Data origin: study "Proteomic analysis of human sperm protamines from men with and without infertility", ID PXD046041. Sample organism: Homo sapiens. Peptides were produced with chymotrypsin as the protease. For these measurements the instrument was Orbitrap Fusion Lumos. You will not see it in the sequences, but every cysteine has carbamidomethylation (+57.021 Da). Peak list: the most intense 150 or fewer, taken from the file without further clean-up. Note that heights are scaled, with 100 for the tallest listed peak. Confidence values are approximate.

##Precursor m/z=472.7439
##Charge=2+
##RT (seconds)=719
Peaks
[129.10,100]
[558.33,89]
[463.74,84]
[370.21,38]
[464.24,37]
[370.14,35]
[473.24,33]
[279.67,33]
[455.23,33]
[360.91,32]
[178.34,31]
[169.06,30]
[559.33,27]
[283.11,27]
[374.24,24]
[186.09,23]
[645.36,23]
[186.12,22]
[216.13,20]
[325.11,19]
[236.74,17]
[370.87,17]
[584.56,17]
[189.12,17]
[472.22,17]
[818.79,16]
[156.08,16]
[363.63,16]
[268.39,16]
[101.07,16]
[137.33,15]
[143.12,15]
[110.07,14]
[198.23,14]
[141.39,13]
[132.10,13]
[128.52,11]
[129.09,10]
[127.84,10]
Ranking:
- QGNSPSGKGL - about even
- QGNSPSGKGI - about even
Leucine and isoleucine cannot be told apart here.
Neutral mass: 943.473 Da
What each peak is (top candidate): 101.07 a1, 132.10 y1, 169.06 b2-NH3, 186.09 b2, 186.12 int(GK), 189.12 y2, 279.67 y6²⁺, 283.11 b3-NH3, 370.14 b4-NH3, 370.21 int(PSGK), 374.24 y4, 463.74 parent-H2O²⁺, 558.33 y6, 559.33 y6 isotope, 645.36 y7